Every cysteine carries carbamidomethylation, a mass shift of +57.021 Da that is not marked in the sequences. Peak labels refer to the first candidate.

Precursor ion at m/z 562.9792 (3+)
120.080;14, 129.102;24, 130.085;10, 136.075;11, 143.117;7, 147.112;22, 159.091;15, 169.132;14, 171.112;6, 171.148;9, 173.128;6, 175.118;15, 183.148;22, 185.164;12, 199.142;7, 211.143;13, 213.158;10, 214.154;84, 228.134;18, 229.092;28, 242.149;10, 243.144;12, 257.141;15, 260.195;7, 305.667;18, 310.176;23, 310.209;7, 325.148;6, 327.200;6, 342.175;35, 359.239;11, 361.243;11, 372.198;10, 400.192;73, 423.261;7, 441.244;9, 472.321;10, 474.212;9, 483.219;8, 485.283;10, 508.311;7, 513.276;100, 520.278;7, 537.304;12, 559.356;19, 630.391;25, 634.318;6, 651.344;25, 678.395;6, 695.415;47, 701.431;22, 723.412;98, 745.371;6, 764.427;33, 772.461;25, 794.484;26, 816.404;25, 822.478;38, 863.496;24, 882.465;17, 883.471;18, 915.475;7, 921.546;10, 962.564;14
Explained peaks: 175.12: y1 +R, 359.24: y3 +LA, 472.32: y4 +I, 559.36: y5 +S, 630.39: y6 +A, 701.43: y7 +A, 772.46: y8 +A, 745.37: b7, 816.40: b8 +A, 915.48: b9 +V, 400.19: b8-NH3++, 520.28: b11-H2O++
Plausible peptides:
* TKAESDLAVAAASILAR 90%
PTMs: none
Intensity explained: 19%
Bond coverage: 9 of 16
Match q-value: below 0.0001
Species: Nitrospira moscoviensis
Probable co-eluting peptide: RNEIPLVVLNNLYK, 3+, precursor 562.33. Ions: 147.11: y1, 310.18: y2, 423.26: y3, 513.28: b4, 537.30: y4, 651.34: y5, 723.41: b6, 764.43: y6, 822.48: b7, 863.50: y7, 921.55: b8, 962.56: y8

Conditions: Source organism: Nitrospira moscoviensis. Sample details: run type: fraction series; strain: M-1; genome: NZ_CP011801.1; material: cells; medium: NOB mineral salts medium with nitrite; setting: membrane bioreactor, steady state; extract: soluble protein fraction, high pH reversed-phase fractionated; fraction: high pH fraction 8. The sample was digested using trypsin. Instrument of acquisition: Q Exactive.